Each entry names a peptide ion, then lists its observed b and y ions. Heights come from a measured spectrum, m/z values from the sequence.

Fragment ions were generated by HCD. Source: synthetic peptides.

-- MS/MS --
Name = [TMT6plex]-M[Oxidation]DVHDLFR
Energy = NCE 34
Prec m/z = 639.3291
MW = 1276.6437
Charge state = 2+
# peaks
175.119 ... 40.0 (y(1)); 322.187 ... 2.0 (y(2)); 364.684 ... 2.0 (b(4)++); 377.206 ... 3.0 (b(1)); 422.197 ... 21.0 (b(5)++); 435.271 ... 100.0 (y(3)); 478.739 ... 9.0 (b(6)++); 492.233 ... 10.0 (b(2)); 550.298 ... 9.0 (y(4)); 591.301 ... 4.0 (b(3))
687.357 ... 8.0 (y(5)); 786.426 ... 43.0 (y(6)); 843.387 ... 14.0 (b(5)); 901.453 ... 18.0 (y(7)); 956.471 ... 4.0 (b(6)); 1103.539 ... 2.0 (b(7))

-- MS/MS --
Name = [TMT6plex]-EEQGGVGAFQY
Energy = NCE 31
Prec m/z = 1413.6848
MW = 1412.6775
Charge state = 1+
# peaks
310.140 ... 3.0 (y(2)); 359.213 ... 23.0 (b(1)); 457.208 ... 2.0 (y(3)); 488.255 ... 45.0 (b(2)); 616.314 ... 50.0 (b(3)); 673.335 ... 31.0 (b(4)); 730.357 ... 85.0 (b(5)); 741.357 ... 1.0 (y(7)); 798.378 ... 2.0 (y(8)); 829.425 ... 79.0 (b(6))
886.447 ... 84.0 (b(7)); 926.437 ... 2.0 (y(9)); 957.484 ... 100.0 (b(8)); 1055.479 ... 1.0 (y(10)); 1104.552 ... 57.0 (b(9)); 1232.611 ... 45.0 (b(10))

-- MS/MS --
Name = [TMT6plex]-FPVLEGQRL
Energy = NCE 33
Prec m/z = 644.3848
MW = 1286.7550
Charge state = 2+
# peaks
288.203 ... 1.2 (y(2)); 377.239 ... 100.0 (b(1)); 456.269 ... 5.8 (y(8)++); 473.283 ... 32.6 (y(4)); 474.291 ... 10.5 (b(2)); 573.360 ... 16.3 (b(3)); 578.837 ... 18.6 (b(8)++); 602.326 ... 4.7 (y(5)); 686.444 ... 19.8 (b(4)); 715.410 ... 7.0 (y(6))
814.478 ... 3.5 (y(7)); 815.486 ... 29.1 (b(5)); 872.508 ... 4.7 (b(6)); 911.531 ... 88.4 (y(8)); 1000.567 ... 4.7 (b(7))